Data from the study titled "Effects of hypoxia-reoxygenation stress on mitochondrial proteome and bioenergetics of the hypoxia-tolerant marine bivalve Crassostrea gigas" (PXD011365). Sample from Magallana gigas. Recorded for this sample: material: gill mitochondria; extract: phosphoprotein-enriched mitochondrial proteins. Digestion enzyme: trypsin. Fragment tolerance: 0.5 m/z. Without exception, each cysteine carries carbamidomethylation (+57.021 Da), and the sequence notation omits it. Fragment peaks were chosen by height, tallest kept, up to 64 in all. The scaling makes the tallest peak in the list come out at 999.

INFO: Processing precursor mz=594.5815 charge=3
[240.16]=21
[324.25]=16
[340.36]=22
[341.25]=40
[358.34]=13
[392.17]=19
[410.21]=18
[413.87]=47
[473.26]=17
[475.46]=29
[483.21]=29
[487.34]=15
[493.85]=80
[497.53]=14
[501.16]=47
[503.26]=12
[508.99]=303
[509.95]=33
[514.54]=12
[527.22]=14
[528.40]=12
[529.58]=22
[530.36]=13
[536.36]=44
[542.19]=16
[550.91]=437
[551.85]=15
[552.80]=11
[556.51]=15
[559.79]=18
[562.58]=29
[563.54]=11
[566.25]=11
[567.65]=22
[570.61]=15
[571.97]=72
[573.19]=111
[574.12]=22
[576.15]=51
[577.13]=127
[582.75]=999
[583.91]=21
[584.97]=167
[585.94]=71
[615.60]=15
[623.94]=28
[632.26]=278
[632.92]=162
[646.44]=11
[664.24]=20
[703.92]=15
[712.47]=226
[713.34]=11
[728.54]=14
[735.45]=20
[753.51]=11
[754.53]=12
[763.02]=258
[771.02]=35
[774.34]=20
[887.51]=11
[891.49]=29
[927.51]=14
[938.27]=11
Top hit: EQTCYNCGESGHIAR - strong
Mods: only the fixed ones
Calculated monoisotopic mass: 1780.7257 Da
Precursor mass error: -1.7 ppm
Matched intensity: 42%
Cleavages seen: 6 of 14
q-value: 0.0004
From protein: CCHC-type domain-containing protein (A0A8W8M8M9)
Protein positions: 132-146
Species: Magallana gigas
Observed mass: 1780.723 Da
Marked peaks:
ion	m/z
y8++	413.87
y9++	493.85
y10++	550.91
y11++	632.26
y13++	763.02
y13+++	508.99
b9++	571.97
y5-NH3+	536.36
b2-H2O+	240.16
b4-H2O+	501.16
b5-H2O+	664.24
y12++ or b12++	712.47